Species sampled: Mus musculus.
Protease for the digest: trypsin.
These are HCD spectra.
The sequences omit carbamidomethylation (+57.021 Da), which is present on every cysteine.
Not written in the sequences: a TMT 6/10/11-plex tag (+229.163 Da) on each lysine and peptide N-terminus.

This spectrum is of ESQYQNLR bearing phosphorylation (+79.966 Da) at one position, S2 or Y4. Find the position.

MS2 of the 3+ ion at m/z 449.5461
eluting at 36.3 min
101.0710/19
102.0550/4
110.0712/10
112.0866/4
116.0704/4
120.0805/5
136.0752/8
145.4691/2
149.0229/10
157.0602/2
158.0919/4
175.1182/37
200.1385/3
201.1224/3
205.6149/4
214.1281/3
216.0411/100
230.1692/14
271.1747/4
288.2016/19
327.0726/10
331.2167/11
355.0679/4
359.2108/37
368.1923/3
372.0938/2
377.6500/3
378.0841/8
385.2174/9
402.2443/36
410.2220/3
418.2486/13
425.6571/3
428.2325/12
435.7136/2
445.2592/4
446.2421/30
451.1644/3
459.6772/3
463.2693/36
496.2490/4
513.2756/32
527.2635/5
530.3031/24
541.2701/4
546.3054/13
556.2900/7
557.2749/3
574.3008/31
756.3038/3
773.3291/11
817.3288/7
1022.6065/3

The modification is assigned to Y4: ESQY(ph)QNLR. Fits Y4, not S2: b2 at 446.2421, b3 at 574.3008 and y5 at 773.3291.

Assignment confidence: near certain, 99%
Matched peaks:
  175.1182 y1
  288.2016 y2
  402.2443 y3
  530.3031 y4
  773.3291 y5
  359.2108 b1
  446.2421 b2
  574.3008 b3
  817.3288 b4
  158.0919 y1-17
  271.1747 y2-17
  385.2174 y3-17
  513.2756 y4-17
  756.3038 y5-17
  428.2325 b2-18
  556.2900 b3-18
  557.2749 b3-17
  331.2167 a1
  418.2486 a2
  546.3054 a3
  372.0938 int(QY(ph))
  101.0710 immonium Q
  102.0550 immonium E
  112.0866 immonium R-17
  136.0752 immonium Y
  216.0411 immonium Y(ph)
  230.1692 tag ion